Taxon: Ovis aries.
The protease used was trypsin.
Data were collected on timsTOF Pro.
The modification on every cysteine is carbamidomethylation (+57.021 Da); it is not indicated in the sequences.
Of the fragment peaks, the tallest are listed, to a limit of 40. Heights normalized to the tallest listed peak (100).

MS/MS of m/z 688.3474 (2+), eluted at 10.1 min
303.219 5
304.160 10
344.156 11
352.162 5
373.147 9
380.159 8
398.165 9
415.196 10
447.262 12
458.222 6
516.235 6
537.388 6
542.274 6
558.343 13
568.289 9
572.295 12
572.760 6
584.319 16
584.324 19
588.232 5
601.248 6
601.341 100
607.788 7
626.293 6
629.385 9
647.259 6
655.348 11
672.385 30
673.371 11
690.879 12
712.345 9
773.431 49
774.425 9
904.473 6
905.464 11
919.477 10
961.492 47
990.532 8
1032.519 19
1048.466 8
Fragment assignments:
447.262: y3
601.341: y5
672.385: y6
773.431: y7
904.473: y8
961.492: y9
1032.519: y10
344.156: b4
415.196: b5
584.319: y5-NH3
655.348: y6-NH3
398.165: b5-NH3
Leading candidate: GASQAGMTAPGTK[Carbamyl]R
Conf.: high
Other candidates: none
Mods: carbamylation on K13
Theoretical neutral mass: 1374.6674 Da
Error: +9.3 ppm
Matched intensity: 57%
Bond coverage: 7 of 13